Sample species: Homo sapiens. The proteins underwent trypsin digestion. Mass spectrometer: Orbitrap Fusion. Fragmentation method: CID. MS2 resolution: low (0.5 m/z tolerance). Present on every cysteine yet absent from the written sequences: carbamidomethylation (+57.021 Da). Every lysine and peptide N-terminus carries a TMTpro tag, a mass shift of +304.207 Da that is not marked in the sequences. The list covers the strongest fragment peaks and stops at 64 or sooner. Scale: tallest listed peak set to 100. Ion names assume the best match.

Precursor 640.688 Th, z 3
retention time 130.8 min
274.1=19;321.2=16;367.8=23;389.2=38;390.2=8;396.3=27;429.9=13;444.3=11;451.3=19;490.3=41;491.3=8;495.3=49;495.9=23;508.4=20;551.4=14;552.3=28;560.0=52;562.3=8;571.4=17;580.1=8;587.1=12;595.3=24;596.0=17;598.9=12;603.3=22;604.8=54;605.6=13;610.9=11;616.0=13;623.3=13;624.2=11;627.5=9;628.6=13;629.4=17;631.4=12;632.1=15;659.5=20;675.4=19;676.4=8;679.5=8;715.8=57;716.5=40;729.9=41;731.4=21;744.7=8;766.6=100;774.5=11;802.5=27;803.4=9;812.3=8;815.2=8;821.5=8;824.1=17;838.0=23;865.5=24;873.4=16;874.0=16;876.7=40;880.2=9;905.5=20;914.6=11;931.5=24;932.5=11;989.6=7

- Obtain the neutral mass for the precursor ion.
  1919.042 Da, which is the difference m/z − 1.00728 multiplied by 3.

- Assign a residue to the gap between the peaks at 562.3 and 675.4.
  The gap is 113.1, which matches leucine or isoleucine (L/I), residue mass 113.1.

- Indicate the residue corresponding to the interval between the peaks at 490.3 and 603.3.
  gap=113.0; residue=leucine or isoleucine (L/I); residue mass=113.1

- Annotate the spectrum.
  274.1 y(2) +VR, 389.2 y(3) +D, 490.3 y(4) +T, 603.3 y(5) +I, 731.4 y(6) +Q, 802.5 y(7) +A, 931.5 y(8) +E, 580.1 y(10)²⁺ +NL, 623.3 y(11)²⁺ +S, 562.3 b(2) +EQ, 675.4 b(3) +I, 989.6 b(6) +SNL, 495.3 b(6)²⁺, 560.0 b(7)²⁺ +E, 595.3 b(8)²⁺ +A, 659.5 b(9)²⁺ +Q, 715.8 b(10)²⁺ +I, 766.6 b(11)²⁺ +T, 824.1 b(12)²⁺ +D, 815.2 b(12)-H2O²⁺, 390.2 y(3) 13C, 491.3 y(4) 13C, 676.4 b(3) 13C, 803.4 y(7) 13C, 932.5 y(8) 13C

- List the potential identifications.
  EQISNLEAQITDVR [firm]

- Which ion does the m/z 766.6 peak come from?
  The peak at m/z 766.6 is b(11)²⁺: the first 11 residues (EQISNLEAQIT), charge 2+.

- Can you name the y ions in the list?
  y2, y3, y4, y5, y6, y7, y8, y10 and y11.